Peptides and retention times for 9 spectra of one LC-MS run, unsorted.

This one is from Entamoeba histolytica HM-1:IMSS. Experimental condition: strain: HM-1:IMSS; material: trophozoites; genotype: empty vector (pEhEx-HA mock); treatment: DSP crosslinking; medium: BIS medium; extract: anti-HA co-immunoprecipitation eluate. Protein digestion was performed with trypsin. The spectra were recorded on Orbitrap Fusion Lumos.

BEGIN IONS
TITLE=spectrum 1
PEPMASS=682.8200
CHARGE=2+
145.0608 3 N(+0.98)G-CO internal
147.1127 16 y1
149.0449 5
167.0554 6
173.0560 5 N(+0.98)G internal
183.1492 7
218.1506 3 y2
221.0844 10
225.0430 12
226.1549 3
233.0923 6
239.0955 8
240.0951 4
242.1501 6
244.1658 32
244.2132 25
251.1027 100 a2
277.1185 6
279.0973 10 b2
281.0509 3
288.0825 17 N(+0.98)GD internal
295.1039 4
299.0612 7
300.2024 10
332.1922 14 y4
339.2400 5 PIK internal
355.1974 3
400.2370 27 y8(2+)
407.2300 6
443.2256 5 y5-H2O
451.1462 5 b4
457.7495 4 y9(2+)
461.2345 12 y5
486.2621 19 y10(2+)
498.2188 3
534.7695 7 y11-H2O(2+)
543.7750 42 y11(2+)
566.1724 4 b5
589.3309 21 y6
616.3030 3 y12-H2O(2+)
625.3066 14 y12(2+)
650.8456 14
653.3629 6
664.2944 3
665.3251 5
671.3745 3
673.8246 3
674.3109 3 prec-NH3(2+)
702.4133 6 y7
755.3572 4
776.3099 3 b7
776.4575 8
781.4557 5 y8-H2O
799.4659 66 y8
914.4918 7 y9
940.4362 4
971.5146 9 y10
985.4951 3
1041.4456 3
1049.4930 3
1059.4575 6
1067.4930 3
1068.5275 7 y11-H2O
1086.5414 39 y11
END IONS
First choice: DYN(+0.98)GDPIKEGGAK (very high)
tR = 32.8 min

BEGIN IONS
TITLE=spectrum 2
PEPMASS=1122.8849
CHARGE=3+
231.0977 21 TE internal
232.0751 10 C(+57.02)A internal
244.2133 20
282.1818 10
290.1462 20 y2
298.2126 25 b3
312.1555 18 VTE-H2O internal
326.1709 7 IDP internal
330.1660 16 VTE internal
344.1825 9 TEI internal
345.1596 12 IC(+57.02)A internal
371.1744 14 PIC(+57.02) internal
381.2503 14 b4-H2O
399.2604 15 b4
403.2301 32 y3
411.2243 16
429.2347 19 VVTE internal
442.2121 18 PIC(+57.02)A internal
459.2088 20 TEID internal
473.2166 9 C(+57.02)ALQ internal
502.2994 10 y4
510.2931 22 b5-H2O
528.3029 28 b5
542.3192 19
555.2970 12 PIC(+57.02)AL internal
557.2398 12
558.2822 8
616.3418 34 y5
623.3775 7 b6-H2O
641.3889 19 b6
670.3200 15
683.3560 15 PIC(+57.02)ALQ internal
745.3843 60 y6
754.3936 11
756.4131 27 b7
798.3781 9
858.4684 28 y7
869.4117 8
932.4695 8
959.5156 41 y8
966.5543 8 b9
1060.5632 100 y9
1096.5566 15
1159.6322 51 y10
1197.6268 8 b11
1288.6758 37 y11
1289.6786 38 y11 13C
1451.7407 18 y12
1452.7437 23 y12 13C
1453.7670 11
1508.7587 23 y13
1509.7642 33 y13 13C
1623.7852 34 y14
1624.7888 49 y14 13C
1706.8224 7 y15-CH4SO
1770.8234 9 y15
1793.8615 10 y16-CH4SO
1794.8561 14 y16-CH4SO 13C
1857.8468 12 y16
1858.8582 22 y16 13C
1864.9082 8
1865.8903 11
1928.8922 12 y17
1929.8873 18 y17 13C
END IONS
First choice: VVVTEIDPIC(+57.02)ALQASM(+15.99)N(+0.98)GYEVTTIENVLDR (very high)
tR = 88.5 min

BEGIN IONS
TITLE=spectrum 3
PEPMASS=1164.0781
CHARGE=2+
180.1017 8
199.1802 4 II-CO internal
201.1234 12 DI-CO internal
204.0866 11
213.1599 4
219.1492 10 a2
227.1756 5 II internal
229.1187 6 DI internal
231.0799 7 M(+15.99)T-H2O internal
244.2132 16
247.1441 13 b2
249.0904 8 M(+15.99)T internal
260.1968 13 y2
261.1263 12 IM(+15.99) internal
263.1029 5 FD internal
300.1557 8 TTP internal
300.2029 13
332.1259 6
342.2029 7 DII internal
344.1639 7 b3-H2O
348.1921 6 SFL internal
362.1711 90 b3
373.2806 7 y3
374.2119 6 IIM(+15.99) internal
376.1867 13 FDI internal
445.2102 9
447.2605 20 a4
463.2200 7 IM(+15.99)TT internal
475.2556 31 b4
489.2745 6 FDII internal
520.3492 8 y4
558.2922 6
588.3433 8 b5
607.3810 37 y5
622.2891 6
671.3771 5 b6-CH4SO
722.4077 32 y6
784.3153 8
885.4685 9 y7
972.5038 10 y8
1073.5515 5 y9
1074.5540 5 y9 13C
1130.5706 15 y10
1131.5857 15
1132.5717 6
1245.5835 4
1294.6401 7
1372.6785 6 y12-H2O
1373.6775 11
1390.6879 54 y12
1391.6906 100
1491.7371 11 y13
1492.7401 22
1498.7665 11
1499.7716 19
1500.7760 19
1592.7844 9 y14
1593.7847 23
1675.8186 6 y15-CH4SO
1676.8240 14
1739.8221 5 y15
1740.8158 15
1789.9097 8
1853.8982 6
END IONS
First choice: VFDIIM(+15.99)TTPYGTSYN(+0.98)SFLLK (very high)
tR = 84.5 min

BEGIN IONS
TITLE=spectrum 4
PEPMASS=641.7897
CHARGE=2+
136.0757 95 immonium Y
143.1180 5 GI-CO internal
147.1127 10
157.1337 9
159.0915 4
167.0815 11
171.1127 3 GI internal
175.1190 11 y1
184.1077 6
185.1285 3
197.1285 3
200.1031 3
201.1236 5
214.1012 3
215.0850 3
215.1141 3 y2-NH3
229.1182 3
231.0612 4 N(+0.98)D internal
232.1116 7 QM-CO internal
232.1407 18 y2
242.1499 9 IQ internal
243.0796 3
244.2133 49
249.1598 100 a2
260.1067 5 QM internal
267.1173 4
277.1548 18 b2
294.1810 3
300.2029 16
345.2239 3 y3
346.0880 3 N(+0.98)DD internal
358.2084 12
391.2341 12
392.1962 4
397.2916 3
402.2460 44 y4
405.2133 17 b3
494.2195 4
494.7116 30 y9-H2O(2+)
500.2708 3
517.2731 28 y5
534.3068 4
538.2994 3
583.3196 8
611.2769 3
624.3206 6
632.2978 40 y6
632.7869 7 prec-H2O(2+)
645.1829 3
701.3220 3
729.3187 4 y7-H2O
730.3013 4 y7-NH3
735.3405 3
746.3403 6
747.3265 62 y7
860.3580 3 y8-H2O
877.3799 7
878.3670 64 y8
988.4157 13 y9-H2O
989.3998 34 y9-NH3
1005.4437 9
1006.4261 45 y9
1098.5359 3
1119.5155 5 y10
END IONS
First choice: YIQMN(+0.98)DDGIGR (very high)
tR = 49.6 min

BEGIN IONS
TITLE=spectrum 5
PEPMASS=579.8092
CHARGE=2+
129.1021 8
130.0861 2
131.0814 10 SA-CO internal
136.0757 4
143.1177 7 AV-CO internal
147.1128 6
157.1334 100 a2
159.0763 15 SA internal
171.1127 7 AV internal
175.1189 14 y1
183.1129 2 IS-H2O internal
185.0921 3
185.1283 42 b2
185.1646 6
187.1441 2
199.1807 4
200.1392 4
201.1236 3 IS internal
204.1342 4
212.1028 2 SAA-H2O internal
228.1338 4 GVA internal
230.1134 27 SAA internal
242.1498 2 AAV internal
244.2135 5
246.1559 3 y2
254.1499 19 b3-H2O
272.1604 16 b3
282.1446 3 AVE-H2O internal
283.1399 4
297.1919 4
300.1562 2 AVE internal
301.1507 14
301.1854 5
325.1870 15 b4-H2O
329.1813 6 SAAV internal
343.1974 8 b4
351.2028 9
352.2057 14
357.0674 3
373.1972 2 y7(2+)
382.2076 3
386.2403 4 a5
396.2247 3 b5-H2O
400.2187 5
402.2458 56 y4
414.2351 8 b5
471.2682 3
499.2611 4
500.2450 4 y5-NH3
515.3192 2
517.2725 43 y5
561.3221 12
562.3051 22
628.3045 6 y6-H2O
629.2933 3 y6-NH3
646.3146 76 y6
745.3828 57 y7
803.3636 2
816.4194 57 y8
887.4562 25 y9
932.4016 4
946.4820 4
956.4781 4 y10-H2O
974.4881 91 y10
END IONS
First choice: AISAAVEN(+0.98)GVAR (very high)
tR = 37.5 min

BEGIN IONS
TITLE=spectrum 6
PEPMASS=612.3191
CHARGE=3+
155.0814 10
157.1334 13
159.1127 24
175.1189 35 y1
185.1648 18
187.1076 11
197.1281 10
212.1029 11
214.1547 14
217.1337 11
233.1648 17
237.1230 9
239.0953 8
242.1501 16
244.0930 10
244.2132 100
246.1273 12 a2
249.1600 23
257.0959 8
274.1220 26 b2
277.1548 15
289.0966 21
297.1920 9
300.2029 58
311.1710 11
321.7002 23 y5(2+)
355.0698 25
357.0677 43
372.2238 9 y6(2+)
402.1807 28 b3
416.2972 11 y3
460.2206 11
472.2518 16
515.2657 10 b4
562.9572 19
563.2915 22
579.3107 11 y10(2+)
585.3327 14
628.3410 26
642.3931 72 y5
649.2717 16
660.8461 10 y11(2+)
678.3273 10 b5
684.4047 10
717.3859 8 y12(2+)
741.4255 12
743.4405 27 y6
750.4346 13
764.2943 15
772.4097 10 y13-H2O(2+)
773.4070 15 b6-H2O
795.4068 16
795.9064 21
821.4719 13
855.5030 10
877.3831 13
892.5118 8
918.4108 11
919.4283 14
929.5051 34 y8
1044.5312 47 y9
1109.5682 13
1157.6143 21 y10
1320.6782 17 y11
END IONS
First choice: LC(+57.02)QLYLN(+0.98)GETPEIKR (very high)
tR = 56.8 min

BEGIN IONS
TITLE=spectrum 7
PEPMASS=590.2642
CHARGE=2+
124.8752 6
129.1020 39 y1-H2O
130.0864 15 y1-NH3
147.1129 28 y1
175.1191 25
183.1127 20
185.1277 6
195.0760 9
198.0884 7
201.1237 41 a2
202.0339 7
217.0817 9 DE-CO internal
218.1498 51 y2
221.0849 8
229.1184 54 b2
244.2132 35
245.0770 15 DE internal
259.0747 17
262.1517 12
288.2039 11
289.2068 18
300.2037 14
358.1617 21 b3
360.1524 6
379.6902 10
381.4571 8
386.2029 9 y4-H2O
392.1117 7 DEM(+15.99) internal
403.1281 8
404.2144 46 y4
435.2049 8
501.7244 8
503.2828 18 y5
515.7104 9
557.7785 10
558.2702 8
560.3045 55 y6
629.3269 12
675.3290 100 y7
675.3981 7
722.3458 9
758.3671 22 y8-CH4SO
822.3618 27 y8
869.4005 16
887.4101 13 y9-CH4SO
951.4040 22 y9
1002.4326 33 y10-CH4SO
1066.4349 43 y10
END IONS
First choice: IDEM(+15.99)N(+0.98)GVGEAK (very high)
tR = 25.8 min

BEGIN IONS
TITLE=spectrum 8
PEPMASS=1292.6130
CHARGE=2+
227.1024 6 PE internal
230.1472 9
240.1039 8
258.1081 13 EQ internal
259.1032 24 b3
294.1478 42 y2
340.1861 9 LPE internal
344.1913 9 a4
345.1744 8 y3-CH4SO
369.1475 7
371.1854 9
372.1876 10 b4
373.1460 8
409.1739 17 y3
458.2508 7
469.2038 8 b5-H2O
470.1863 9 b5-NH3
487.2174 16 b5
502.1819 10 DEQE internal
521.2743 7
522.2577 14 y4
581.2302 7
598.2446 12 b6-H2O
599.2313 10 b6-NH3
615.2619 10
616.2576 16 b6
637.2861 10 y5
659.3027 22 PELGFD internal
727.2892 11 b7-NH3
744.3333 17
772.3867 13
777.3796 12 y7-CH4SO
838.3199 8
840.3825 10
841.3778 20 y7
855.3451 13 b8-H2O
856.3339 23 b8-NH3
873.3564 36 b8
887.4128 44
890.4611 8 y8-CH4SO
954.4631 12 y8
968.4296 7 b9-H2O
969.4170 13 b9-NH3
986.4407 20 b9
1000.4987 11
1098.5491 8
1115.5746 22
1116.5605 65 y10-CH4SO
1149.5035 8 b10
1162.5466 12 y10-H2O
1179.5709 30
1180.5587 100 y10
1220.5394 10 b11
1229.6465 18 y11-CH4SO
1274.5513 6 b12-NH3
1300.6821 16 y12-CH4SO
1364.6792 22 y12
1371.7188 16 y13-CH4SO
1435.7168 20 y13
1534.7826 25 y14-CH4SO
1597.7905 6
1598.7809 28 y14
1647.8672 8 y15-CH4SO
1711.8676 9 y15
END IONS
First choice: SGNLDEQEIYAALPELGFDLN(+0.98)M(+15.99)K (very high)
tR = 86.5 min

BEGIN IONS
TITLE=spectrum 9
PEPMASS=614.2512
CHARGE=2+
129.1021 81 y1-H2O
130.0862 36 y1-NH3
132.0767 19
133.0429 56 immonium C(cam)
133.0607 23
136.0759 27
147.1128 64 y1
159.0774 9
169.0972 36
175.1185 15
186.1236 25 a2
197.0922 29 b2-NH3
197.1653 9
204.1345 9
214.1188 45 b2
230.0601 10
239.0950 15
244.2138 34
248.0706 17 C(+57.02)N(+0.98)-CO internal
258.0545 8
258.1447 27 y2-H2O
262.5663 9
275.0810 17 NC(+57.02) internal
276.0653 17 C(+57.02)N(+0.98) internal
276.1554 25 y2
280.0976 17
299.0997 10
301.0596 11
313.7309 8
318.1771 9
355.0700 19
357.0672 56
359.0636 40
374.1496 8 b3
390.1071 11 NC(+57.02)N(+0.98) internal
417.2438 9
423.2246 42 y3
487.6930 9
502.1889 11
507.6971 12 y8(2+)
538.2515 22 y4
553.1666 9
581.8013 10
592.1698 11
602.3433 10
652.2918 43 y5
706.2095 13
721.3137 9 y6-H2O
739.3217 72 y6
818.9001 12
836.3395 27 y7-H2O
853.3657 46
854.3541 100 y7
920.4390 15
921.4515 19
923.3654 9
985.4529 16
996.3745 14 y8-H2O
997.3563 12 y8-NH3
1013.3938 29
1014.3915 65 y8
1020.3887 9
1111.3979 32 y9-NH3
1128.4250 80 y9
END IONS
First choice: VNC(+57.02)N(+0.98)SNDFEK (very high)
tR = 29.4 min